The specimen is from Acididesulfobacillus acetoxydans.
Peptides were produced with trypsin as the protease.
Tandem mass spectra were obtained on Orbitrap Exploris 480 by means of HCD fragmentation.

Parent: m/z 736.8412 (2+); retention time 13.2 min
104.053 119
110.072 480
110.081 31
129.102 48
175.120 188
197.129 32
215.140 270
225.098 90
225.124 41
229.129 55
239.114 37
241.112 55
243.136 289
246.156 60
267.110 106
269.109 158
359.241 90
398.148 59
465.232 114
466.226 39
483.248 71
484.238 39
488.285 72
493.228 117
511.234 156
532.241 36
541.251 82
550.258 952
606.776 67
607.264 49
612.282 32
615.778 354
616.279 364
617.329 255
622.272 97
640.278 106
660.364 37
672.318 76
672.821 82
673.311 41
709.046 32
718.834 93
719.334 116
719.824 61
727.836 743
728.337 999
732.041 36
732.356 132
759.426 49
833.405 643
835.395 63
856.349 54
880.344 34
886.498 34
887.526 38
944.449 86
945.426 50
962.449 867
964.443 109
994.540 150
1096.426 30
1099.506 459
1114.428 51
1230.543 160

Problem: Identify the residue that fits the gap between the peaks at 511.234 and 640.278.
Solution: The difference is 129.044, which corresponds to glutamate (E), residue mass 129.043.

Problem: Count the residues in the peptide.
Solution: It has 12 residues.

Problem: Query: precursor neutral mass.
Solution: 1471.668 Da, found by subtracting 1.00728 from the m/z and multiplying the difference by 2.

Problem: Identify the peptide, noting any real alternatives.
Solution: ELMHETDEEIAR 99%

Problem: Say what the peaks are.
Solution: 104.053 (imm. M), 110.072 (imm. H), 175.120 (y1), 215.140 (a2), 225.124 (b2-H2O), 229.129 (y2-NH3), 239.114 (int HE-CO), 241.112 (int MH-CO), 243.136 (b2), 246.156 (y2), 267.110 (int HE), 269.109 (int MH), 359.241 (y3), 398.148 (int MHE), 488.285 (y4), 493.228 (b4-H2O), 511.234 (b4), 541.251 (y9-H2O²⁺), 550.258 (y9²⁺), 606.776 (y10-H2O²⁺), 607.264 (y10-NH3²⁺), 612.282 (a5), 615.778 (y10²⁺), 616.279 (y10²⁺+i), 617.329 (y5), 622.272 (b5-H2O), 640.278 (b5), 672.318 (y11²⁺), 672.821 (y11²⁺+i), 727.836 (parent-H2O²⁺), 728.337 (parent-NH3²⁺), 732.356 (y6), 833.405 (y7), 856.349 (b7), 944.449 (y8-H2O), 945.426 (y8-NH3), 962.449 (y8), 1096.426 (b9-H2O), 1099.506 (y9), 1114.428 (b9), 1230.543 (y10)

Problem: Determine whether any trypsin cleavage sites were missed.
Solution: Zero missed sites.